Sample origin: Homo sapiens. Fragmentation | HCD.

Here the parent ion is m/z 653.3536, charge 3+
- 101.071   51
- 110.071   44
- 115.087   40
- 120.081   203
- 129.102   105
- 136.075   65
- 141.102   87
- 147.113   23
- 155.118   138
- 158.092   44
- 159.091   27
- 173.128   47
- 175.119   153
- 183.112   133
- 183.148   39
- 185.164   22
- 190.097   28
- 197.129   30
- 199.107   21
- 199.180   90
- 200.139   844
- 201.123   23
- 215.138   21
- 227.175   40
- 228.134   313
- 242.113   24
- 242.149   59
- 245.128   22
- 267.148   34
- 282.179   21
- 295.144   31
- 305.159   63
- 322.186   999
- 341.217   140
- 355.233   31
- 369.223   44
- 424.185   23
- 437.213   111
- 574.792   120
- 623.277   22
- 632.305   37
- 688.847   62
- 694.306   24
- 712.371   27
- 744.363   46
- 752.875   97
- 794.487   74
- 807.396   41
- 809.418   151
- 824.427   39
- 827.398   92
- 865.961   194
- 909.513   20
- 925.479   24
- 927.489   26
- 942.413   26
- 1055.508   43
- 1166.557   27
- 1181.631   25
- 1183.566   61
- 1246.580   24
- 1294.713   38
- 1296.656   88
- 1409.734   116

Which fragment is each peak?
175.12: y1
322.19: y2
437.21: y3
623.28: y5
807.40: y7
574.79: y10(2+)
632.31: y11(2+)
688.85: y12(2+)
752.88: y13(2+)
809.42: y14(2+)
865.96: y15(2+)
228.13: b2
341.22: b3
158.09: y1-17
305.16: y2-17
1246.58: y11-17
744.36: y13-17(2+)
200.14: a2
199.18: int. IL-28
227.18: int. IL
242.15: int. LQ
355.23: int. LLQ
101.07: immonium Q
120.08: immonium F

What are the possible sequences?
1. NILLQIDNARLAADDFR (confidence 99%)

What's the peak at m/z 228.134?
At m/z 228.134 the ion is b2, which denotes the first 2 residues (NI), charge 1+.

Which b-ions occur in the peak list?
b2 and b3.

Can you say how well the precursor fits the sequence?
The computed m/z is 653.3533; the error is therefore +0.4 ppm.